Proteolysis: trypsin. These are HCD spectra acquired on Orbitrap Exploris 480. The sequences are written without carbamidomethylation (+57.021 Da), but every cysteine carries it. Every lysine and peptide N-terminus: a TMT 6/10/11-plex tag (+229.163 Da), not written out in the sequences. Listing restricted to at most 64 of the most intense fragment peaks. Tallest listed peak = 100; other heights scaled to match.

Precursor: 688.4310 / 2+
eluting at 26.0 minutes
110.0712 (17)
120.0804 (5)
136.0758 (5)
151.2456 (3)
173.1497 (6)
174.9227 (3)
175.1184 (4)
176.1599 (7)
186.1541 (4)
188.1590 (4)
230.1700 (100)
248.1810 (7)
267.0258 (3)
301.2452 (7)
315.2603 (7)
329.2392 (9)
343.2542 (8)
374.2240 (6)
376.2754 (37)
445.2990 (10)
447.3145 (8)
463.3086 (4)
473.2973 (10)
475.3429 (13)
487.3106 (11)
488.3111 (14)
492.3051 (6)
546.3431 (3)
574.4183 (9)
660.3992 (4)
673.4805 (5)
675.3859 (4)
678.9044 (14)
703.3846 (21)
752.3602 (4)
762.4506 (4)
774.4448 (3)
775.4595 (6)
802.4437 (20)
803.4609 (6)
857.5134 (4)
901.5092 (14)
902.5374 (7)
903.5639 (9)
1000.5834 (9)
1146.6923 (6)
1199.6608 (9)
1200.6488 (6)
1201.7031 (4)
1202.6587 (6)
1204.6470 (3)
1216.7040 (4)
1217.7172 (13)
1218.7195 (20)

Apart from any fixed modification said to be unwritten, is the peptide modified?
Modifications to report: none.

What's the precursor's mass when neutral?
(m/z − 1.00728) × 2 = 1374.847 Da.

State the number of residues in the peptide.
Its length is 9 residues.

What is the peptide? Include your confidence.
SGVTEVVVK
Assignment confidence: very strong, 99%

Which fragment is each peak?
230.1700 tag ion, 374.2240 b2, 376.2754 y1, 445.2990 a3, 473.2973 b3, 475.3429 y2, 574.4183 y3, 673.4805 y4, 675.3859 a5, 703.3846 b5, 802.4437 b6, 901.5092 b7, 903.5639 y6, 1000.5834 b8

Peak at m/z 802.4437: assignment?
The ion observed at m/z 802.4437 is b6. It represents the first 6 residues (SGVTEV), charge 1+.

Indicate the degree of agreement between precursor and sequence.
m/z (calc) = 688.4317; error = -1.0 ppm.

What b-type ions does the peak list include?
b2, b3, b5, b6, b7 and b8.

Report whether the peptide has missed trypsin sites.
No.